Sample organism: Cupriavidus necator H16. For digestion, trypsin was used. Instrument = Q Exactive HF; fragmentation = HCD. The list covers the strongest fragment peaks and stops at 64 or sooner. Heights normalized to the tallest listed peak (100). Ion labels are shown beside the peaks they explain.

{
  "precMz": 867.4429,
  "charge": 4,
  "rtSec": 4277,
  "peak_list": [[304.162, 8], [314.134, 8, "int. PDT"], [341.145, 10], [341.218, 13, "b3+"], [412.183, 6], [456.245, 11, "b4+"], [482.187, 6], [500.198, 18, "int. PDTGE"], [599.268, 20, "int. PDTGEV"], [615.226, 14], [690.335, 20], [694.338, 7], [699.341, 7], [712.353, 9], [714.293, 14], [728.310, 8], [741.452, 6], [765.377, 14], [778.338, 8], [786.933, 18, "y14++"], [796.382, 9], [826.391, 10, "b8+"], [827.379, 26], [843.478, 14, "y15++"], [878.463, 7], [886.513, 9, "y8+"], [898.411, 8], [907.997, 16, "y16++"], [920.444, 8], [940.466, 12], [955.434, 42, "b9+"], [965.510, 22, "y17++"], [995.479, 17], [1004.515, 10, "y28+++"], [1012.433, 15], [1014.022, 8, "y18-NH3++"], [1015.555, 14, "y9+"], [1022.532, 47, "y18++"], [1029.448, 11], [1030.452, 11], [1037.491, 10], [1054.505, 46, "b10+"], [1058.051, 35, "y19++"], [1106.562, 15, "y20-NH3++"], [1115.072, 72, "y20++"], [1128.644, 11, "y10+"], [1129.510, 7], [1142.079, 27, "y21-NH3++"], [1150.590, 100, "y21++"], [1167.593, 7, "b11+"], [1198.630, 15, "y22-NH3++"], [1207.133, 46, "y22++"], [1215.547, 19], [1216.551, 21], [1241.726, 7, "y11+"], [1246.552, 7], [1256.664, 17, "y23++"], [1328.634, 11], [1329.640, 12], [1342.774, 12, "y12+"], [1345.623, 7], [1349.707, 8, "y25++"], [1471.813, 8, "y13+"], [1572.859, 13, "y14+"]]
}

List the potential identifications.
NIIDPDTGEVIANANDELTETLLENLREAGVK
Chance of being right: 0.99

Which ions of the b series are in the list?
b3, b4, b8, b9, b10 and b11.

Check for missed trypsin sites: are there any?
The number of missed sites is 1: after R27.

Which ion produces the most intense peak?
The peak at m/z 1150.590 belongs to y21++, i.e. the last 21 residues (ANANDELTETLLENLREAGVK), charge 2+.

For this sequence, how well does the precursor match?
Using the theoretical m/z of 867.4441, one obtains an error of -1.4 ppm.